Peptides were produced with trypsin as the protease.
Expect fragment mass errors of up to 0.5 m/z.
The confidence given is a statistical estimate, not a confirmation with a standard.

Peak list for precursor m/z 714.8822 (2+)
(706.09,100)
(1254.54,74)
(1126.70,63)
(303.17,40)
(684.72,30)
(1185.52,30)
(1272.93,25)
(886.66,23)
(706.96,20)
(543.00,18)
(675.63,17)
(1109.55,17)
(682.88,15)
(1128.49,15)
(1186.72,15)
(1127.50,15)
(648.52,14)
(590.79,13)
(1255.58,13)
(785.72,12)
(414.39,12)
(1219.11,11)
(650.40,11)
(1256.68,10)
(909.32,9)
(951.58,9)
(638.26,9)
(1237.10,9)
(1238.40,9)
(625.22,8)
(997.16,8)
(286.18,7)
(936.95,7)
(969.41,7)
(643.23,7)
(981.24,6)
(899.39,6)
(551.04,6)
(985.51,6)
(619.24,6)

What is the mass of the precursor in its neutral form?
1427.750 Da, where the mass equals 2 times (m/z − 1.00728).

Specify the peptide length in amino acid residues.
Number of residues: 11.

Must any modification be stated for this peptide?
None to report.

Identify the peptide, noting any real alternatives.
REQEQLNVEKR
Chance of being right: 0.90

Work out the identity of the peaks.
- 303.17: y2
- 414.39: b3
- 706.09: precursor-H2O 2+
- 886.66: y7
- 1109.55: b9-NH3
- 1126.70: b9
- 1254.54: b10
- 1255.58: b10 M+1
- 1272.93: y10

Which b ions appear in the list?
b3, b9 and b10.

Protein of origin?
Thyroid receptor-interacting protein 11 (TRIP11, Q15643), residues 334 to 344.

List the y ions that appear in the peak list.
y2, y7 and y10.

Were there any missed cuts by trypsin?
n = 2; after R1 and K10.